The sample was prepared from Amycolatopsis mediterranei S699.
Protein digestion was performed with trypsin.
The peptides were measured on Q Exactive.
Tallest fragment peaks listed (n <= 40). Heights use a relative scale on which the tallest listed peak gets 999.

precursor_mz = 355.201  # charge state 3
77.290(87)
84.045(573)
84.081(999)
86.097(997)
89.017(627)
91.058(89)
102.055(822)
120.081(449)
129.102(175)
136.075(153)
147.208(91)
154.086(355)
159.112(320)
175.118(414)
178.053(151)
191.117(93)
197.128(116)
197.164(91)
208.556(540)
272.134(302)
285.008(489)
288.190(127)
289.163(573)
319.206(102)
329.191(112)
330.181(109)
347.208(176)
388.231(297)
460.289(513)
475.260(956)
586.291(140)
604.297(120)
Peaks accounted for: 175.118 y1 +R, 289.163 y2 +N, 388.231 y3 +V, 475.260 y4 +S, 604.297 y5 +E, 347.208 b3 +KAF, 460.289 b4 +L, 272.134 y2-NH3, 586.291 y5-H2O, 329.191 b3-H2O, 330.181 b3-NH3, 84.045 immonium E-H2O, 84.081 immonium K-NH3, 86.097 immonium L/I, 102.055 immonium E, 120.081 immonium F
Candidate: KAFLESVNR
Probability correct: 0.99
Modified residues: none
Share of listed intensity explained: 68%
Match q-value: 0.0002
Source protein: Dipeptide/oligopeptide ABC transporter periplasmic protein (RAM_41245, A0A9R0P5V1)
Organism: Amycolatopsis mediterranei
Measured neutral mass: 1062.581 Da
Order not fixed by the main ion series: K1-F3